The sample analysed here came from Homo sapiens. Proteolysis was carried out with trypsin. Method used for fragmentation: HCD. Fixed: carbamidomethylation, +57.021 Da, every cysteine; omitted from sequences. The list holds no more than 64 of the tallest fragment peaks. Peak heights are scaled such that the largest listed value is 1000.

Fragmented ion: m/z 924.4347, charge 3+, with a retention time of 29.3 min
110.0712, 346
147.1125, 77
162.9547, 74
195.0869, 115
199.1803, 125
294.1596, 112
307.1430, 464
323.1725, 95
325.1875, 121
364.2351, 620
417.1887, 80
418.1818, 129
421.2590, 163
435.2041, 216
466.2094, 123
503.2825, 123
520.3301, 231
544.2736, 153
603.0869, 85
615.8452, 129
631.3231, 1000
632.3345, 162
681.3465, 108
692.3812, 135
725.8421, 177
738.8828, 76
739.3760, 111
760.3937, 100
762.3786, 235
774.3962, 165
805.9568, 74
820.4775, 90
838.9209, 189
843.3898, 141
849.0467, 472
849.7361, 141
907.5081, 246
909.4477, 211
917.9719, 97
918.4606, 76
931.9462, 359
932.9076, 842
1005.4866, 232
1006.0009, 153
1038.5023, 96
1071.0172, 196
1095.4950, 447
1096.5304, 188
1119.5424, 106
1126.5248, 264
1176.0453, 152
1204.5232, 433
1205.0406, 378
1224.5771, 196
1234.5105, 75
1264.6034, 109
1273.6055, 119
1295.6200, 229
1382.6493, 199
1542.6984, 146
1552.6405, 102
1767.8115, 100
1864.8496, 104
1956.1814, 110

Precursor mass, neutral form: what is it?
2770.282 Da, which is the difference m/z − 1.00728 multiplied by 3.

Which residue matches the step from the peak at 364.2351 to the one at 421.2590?
Taking the difference yields 57.0239, in agreement with glycine (G), residue mass 57.0215.

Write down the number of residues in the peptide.
The peptide has 25 residues.

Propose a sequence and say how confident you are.
LLHGVGDKSPPQCSAEGEFMPVQCK (confidence 99%)

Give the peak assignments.
H immonium 110.0712; y1 147.1125; a2 199.1803; internal HGV 294.1596; y2 307.1430; internal PPQ 323.1725; internal PVQ 325.1875; b3 364.2351; y3-NH3 418.1818; b4 421.2590; y3 435.2041; b5 520.3301; y5 631.3231; b7 692.3812; b14++ 738.8828; y6 762.3786; b15++ 774.3962; b8 820.4775; b16++ 838.9209; b9 907.5081; y7 909.4477; b18++ 931.9462; y16++ 932.9076; b19++ 1005.4866; y8 1038.5023; b20++ 1071.0172; y9 1095.4950; b21++ 1119.5424; y20++ 1126.5248; y21++ 1176.0453; y22++ 1204.5232; b23-NH3++ 1224.5771; y16 1864.8496